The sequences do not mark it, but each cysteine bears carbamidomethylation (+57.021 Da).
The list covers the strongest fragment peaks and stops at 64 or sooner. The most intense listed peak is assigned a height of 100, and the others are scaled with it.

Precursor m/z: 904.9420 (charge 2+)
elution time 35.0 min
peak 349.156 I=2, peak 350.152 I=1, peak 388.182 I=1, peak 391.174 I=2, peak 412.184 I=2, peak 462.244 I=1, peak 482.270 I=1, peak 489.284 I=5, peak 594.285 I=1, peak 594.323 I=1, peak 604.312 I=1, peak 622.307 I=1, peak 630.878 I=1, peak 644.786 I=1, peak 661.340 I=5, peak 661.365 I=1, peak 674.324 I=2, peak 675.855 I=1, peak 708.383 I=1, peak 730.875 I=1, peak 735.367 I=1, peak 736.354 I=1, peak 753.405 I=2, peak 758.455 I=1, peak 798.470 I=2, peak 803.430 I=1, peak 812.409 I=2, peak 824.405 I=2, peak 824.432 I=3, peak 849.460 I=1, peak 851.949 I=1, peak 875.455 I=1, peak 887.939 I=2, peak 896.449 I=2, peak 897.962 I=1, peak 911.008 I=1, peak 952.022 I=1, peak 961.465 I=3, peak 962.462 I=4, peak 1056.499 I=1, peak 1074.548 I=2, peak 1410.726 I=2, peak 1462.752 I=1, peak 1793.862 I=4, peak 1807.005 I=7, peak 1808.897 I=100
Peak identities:
ion	m/z
b3+	349.156
b4+	462.244
y4+	489.284
b10-H2O++	594.285
y10++	594.323
y5+	604.312
y6+	661.340
y11++	674.324
y12++	730.875
b6+	735.367
y13++	812.409
y7+	824.405
p-NH3++	896.449
y8+	961.465
y8+ isotope	962.462
y9+	1074.548
p+	1808.897
Top candidate: NAYICLIHYGDGEKR, strong, 90%
Modifications: only the fixed ones
Chemical formula: C79H121N23O24S
Calculated mass: 1807.8676 Da
Precursor error: +1.0 ppm
Matched intensity: 74%
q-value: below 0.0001
Precursor neutral mass: 1807.869 Da

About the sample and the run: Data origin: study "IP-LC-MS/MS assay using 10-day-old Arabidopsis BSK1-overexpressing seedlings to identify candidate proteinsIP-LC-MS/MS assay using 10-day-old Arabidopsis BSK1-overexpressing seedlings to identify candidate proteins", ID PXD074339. Sample species: Arabidopsis thaliana. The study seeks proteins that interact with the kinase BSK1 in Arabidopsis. Recorded for this sample: material: seedlings; time: 10 days; extract: anti-GFP immunoprecipitation. Digestion enzyme: trypsin. The measurements used timsTOF Pro as the mass spectrometer and CID for fragmentation.